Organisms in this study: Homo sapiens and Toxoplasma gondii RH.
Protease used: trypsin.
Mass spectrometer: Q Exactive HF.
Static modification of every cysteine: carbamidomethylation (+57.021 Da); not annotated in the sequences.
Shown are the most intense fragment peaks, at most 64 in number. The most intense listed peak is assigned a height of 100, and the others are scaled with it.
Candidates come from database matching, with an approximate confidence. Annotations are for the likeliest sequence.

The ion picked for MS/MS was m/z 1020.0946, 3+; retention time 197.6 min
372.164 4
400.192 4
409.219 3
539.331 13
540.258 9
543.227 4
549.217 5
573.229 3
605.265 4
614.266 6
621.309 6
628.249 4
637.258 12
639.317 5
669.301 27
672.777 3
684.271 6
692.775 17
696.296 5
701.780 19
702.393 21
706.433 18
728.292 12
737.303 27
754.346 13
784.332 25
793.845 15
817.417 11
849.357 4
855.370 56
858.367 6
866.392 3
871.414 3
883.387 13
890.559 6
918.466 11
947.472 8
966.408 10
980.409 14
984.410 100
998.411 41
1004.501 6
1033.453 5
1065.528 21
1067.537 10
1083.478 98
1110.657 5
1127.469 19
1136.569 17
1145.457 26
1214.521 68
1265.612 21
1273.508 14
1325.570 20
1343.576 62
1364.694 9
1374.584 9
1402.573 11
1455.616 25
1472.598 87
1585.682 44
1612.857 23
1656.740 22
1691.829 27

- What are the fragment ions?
  409.219 y(3) +YAR
540.258 y(4) +M
669.301 y(5) +E
784.332 y(6) +D
855.370 y(7) +A
984.410 y(8) +E
1083.478 y(9) +V
1214.521 y(10) +M
1343.576 y(11) +E
1472.598 y(12) +E
1585.682 y(13) +L
1656.740 y(14) +A
400.192 b(4)
639.317 b(7) +PAA
754.346 b(8) +D
883.387 b(9) +E
998.411 b(10) +D
1145.457 b(11) +M[Oxidation]
573.229 b(11)(2+)
1273.508 b(12) +Q
637.258 b(12)(2+)
1402.573 b(13) +E
701.780 b(13)(2+)
737.303 b(14)(2+) +A
793.845 b(15)(2+) +L
858.367 b(16)(2+) +E
966.408 y(8)-H2O
1325.570 y(11)-H2O
621.309 b(7)-H2O
980.409 b(10)-H2O
628.249 b(12)-H2O(2+)
692.775 b(13)-H2O(2+)
728.292 b(14)-H2O(2+)
849.357 b(16)-H2O(2+)

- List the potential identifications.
  EGGRPAADEDM[Oxidation]QEALEEMVEADEMYAR 99%

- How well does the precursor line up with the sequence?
  Using the theoretical m/z of 1020.0952, one obtains an error of -0.6 ppm.